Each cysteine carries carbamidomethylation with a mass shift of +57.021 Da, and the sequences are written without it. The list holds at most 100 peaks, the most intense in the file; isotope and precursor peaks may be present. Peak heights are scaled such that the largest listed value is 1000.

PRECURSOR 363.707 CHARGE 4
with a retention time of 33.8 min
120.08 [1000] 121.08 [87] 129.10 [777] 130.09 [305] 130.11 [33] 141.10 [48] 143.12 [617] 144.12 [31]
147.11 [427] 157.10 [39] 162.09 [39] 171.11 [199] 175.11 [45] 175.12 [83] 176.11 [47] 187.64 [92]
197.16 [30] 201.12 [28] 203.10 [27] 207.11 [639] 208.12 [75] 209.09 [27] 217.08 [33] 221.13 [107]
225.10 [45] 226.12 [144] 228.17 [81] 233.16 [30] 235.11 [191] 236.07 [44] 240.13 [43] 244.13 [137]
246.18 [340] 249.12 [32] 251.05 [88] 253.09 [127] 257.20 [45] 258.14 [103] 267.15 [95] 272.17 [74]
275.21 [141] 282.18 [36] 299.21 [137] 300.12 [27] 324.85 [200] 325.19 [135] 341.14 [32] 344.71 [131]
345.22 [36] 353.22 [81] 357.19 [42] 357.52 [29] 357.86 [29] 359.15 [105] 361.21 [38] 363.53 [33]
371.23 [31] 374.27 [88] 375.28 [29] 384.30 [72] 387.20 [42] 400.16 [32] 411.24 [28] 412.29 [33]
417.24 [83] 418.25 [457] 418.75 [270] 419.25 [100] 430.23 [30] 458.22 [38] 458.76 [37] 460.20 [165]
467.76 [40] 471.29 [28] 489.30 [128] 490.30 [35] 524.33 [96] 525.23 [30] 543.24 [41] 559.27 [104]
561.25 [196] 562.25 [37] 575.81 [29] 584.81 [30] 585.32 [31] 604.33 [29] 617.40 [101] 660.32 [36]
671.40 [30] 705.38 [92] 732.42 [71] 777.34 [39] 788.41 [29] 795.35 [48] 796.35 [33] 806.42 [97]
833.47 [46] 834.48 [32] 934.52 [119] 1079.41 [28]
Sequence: KIGLSFTTDKDVK, 0.99
Monoisotopic mass: 1450.8031 Da
Share of listed intensity explained: 40%
Source protein: Dolichyl-diphosphooligosaccharide--protein glycosyltransferase subunit WBP1 (WBP1, P33767)
Protein positions: 361-373
Species: Saccharomyces cerevisiae
Observed mass: 1450.799 Da
Order not shown by the fragments: K1-G3, S5-F6
Fragment assignments:
imm F	120.08
imm F iso1	121.08
y1-H2O	129.10
y1-NH3	130.09
y1-H2O iso1	130.11
b3-H2O++	141.10
y1	147.11
y2-H2O	228.17
int. GLS-H2O	240.13
y2	246.18
int. GLS	258.14
b3-NH3	282.18
b3	299.21
int. DKD	359.15
y3	361.21
int. IGLS	371.23
a4	384.30
b4	412.29
int. DKDV	458.22
int. TDKD	460.20
y4-H2O	471.29
y4	489.30
y4 iso1	490.30
y5	604.33
y6	705.38
y7-H2O	788.41
y7	806.42

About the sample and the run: Taxonomy: Saccharomyces cerevisiae. Sample details: strain: BY4742 derivative; material: purified oligosaccharyltransferase complex; genotype: OST3 complex only (ost6 deletion, OST3 overexpression, OST4-1D4 tag); extract: tryptic peptides, EndoH deglycosylated. Digested with trypsin. The instrument was Q Exactive, and the fragmentation method was HCD.